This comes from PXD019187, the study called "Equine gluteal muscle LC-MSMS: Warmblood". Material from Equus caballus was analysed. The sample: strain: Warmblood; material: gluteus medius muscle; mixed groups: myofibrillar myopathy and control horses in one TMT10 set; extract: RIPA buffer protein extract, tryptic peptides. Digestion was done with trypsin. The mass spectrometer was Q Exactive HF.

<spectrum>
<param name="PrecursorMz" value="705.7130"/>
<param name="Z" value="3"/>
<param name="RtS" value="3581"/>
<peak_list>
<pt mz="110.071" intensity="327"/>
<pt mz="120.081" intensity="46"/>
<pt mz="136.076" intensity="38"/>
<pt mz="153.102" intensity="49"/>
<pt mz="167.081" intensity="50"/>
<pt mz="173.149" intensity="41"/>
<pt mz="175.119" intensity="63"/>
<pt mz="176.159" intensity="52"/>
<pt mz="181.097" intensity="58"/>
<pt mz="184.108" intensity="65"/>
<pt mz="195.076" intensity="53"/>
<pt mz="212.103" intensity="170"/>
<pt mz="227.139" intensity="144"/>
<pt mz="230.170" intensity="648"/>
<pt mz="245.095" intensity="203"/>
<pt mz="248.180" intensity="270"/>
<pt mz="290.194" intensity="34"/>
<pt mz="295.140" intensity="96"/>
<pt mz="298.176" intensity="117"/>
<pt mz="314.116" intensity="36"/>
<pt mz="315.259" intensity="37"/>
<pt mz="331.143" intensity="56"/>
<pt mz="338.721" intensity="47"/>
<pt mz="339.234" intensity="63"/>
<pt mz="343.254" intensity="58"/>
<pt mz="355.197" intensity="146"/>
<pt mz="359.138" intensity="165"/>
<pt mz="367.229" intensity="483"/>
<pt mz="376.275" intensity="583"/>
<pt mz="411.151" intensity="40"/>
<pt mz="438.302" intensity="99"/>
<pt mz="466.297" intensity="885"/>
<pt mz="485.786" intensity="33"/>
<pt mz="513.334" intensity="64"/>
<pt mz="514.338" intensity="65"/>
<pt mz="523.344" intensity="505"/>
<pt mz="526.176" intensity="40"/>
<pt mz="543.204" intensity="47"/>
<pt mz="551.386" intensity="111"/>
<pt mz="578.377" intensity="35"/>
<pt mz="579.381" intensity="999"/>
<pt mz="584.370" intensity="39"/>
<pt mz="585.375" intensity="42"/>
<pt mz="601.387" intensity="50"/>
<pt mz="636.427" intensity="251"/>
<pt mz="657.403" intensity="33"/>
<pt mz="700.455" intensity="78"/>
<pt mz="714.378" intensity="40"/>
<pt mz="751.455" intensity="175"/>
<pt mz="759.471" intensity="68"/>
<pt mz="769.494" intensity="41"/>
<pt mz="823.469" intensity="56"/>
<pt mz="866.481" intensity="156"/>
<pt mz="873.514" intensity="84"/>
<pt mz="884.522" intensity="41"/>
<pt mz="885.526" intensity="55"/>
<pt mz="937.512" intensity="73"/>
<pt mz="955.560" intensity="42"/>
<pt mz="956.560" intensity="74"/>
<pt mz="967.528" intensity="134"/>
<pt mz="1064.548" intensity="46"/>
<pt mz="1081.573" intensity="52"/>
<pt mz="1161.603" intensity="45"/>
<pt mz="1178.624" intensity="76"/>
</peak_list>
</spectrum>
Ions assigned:
y(1)	376.275
y(2)	523.344
y(3)	636.427
y(4)	751.455
y(5)	866.481
y(6)	967.528
y(7)	1081.573
y(8)	1178.624
b(1)	367.229
b(2)	466.297
b(3)	579.381
b(3)(2+)	290.194
b(4)(2+)	338.721
b(5)	823.469
b(6)	937.512
y(7)-NH3	1064.548
y(8)-NH3	1161.603
b(5)-CH4SO	759.471
b(6)-CH4SO	873.514
a(1)	339.234
a(2)	438.302
a(3)	551.386
internal NP-CO	184.108
internal NP	212.103
internal PM[+15.9949]	245.095
internal PM[+15.9949]N	359.138
internal PNTDD	543.204
imm H	110.071
imm F	120.081
cleaved tag	230.170
Plausible peptides:
  [+229.1629]-HVIPM[+15.9949]NPNTDDLFK[+229.1629] (confident)
Precursor mass error: -3.0 ppm
Explained intensity: 75%
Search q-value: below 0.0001
Organism: Equus caballus
Neutral mass: 2114.117 Da
Order taken from the database: none